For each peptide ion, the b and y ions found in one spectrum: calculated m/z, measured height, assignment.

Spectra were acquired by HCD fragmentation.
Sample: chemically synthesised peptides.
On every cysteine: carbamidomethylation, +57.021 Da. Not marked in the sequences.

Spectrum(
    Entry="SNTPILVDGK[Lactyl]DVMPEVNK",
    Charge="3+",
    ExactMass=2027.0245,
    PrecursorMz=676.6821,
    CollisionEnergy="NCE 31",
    peaks={147.11: (21, "y1"), 202.08: (40, "b2"), 261.16: (31, "y2"), 293.66: (13, "y5++"), 303.13: (30, "b3"), 359.18: (10, "y6++"), 360.22: (19, "y3"), 466.23: (2, "y8++"), 489.27: (9, "y4"), 513.27: (11, "b5"), 549.30: (3, "b10++"), 566.29: (8, "y9++"), 586.32: (100, "y5"), 594.80: (1, "y10++"), 626.35: (10, "b6"), 652.31: (4, "y11++"), 656.34: (1, "b12++"), 701.85: (1, "y12++"), 717.36: (46, "y6"), 721.86: (1, "b13++"), 725.42: (11, "b7"), 770.39: (1, "b14++"), 814.93: (1, "y14++"), 816.43: (19, "y7"), 863.46: (3, "y15++"), 897.47: (7, "b9"), 931.46: (45, "y8"), 971.00: (1, "y17++"), 1131.57: (3, "y9"), 1188.59: (2, "y10"), 1212.61: (4, "b11"), 1303.62: (8, "y11"), 1402.69: (2, "y12"), 1442.72: (1, "b13"), 1515.77: (3, "y13"), 1539.77: (1, "b14")}
)

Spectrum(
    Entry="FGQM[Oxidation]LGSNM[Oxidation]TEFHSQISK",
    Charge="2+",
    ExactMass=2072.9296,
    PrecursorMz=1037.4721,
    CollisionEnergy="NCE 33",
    peaks={147.11: (18, "y1"), 205.10: (23, "b2"), 234.14: (56, "y2"), 333.16: (100, "b3"), 347.23: (35, "y3"), 480.19: (34, "b4"), 562.32: (70, "y5"), 699.38: (48, "y6"), 846.45: (38, "y7")}
)

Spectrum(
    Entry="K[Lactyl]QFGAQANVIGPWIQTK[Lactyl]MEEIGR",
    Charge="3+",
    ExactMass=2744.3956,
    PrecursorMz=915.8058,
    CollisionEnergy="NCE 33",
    peaks={175.12: (26, "y1"), 232.14: (30, "y2"), 329.18: (23, "b2"), 345.22: (26, "y3"), 366.69: (7, "b6++"), 402.21: (9, "b7++"), 459.23: (7, "b8++"), 467.74: (2, "y7++"), 474.27: (20, "y4"), 476.25: (10, "b3"), 508.76: (19, "b9++"), 518.26: (2, "y8++"), 533.27: (5, "b4"), 593.81: (2, "b11++"), 603.31: (23, "y5"), 604.31: (23, "b5"), 732.37: (25, "b6"), 734.35: (43, "y6"), 780.40: (10, "y12++"), 803.40: (26, "b7"), 808.91: (6, "y13++"), 865.45: (3, "y14++"), 917.45: (33, "b8"), 934.47: (34, "y7"), 1016.52: (29, "b9"), 1035.51: (80, "y8"), 1129.60: (14, "b10"), 1163.57: (100, "y9"), 1186.62: (8, "b11"), 1276.66: (49, "y10"), 1462.74: (13, "y11"), 1559.79: (33, "y12"), 1616.81: (62, "y13"), 1729.89: (11, "y14")}
)

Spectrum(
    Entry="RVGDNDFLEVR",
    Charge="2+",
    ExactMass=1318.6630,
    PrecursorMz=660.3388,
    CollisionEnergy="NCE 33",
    peaks={175.12: (100, "y1"), 274.19: (31, "y2"), 428.23: (17, "b4"), 657.30: (19, "b6"), 663.38: (15, "y5"), 778.41: (3, "y6"), 804.36: (6, "b7"), 892.45: (15, "y7"), 917.45: (7, "b8"), 1046.49: (26, "b9"), 1064.50: (6, "y9"), 1145.56: (16, "b10"), 1163.57: (5, "y10")}
)

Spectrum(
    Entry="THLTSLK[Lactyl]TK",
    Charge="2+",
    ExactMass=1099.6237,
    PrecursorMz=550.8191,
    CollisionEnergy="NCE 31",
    peaks={147.11: (12, "y1"), 239.11: (100, "b2"), 248.16: (11, "y2"), 352.20: (25, "b3"), 375.22: (1, "y6++"), 427.24: (1, "b7++"), 448.28: (11, "y3"), 453.25: (3, "b4"), 500.30: (21, "y8++"), 540.28: (1, "b5"), 561.36: (2, "y4"), 648.39: (9, "y5"), 653.36: (3, "b6"), 749.44: (40, "y6"), 853.48: (2, "b7"), 862.52: (57, "y7"), 954.53: (1, "b8"), 999.58: (1, "y8")}
)

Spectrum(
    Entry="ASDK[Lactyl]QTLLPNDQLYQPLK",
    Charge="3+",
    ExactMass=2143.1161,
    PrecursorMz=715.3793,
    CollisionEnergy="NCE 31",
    peaks={147.11: (36, "y1"), 159.08: (6, "b2"), 260.20: (13, "y2"), 274.10: (4, "b3"), 352.17: (5, "b6++"), 357.25: (100, "y3"), 408.71: (2, "b7++"), 445.26: (3, "y7++"), 465.25: (2, "b8++"), 474.22: (13, "b4"), 485.31: (15, "y4"), 513.78: (1, "b9++"), 559.80: (1, "y9++"), 608.32: (76, "y10++"), 628.31: (3, "b11++"), 648.37: (38, "y5"), 664.86: (18, "y11++"), 692.34: (1, "b12++"), 703.33: (23, "b6"), 761.46: (18, "y6"), 816.41: (32, "b7"), 830.41: (2, "b14++"), 889.51: (7, "y7"), 894.44: (1, "b15++"), 929.49: (13, "b8"), 1004.54: (23, "y8"), 1026.55: (1, "b9"), 1118.58: (22, "y9"), 1215.64: (39, "y10"), 1328.72: (3, "y11")}
)

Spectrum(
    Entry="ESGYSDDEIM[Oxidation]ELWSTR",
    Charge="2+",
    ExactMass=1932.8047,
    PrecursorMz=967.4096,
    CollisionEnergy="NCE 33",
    peaks={175.12: (64, "y1"), 274.10: (25, "b3"), 276.17: (42, "y2"), 363.20: (91, "y3"), 549.28: (100, "y4"), 662.36: (59, "y5"), 791.40: (54, "y6"), 938.44: (34, "y7"), 1051.52: (35, "y8"), 1410.62: (30, "y11")}
)

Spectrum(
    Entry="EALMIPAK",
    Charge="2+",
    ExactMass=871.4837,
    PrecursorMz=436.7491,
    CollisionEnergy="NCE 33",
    peaks={147.11: (18, "y1"), 201.09: (7, "b2"), 218.15: (15, "y2"), 280.17: (1, "y5++"), 314.17: (2, "b3"), 315.20: (100, "y3"), 428.29: (26, "y4"), 559.33: (14, "y5"), 672.41: (5, "y6"), 743.45: (1, "y7")}
)

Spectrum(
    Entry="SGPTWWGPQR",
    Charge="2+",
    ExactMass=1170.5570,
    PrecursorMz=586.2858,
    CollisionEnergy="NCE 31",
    peaks={145.06: (5, "b2"), 175.12: (23, "y1"), 242.11: (8, "b3"), 303.18: (2, "y2"), 343.16: (11, "b4"), 400.23: (18, "y3"), 415.21: (1, "y6++"), 457.25: (75, "y4"), 465.73: (1, "y7++"), 514.26: (28, "y8++"), 529.24: (6, "b5"), 542.77: (1, "y9++"), 643.33: (100, "y5"), 715.32: (2, "b6"), 772.34: (1, "b7"), 829.41: (45, "y6"), 869.39: (2, "b8"), 930.46: (24, "y7"), 1027.51: (4, "y8"), 1084.53: (1, "y9")}
)

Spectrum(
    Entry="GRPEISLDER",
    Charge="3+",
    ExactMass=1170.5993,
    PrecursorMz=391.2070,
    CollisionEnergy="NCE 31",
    peaks={175.12: (66, "y1"), 210.10: (7, "y3++"), 214.13: (17, "b2"), 220.62: (2, "b4++"), 266.64: (4, "y4++"), 277.16: (12, "b5++"), 304.16: (100, "y2"), 311.18: (5, "b3"), 320.67: (10, "b6++"), 366.70: (1, "y6++"), 419.19: (78, "y3"), 440.23: (93, "b4"), 532.27: (37, "y4"), 553.31: (40, "b5"), 619.30: (45, "y5"), 640.34: (22, "b6"), 732.39: (1, "y6"), 753.43: (1, "b7"), 861.43: (1, "y7")}
)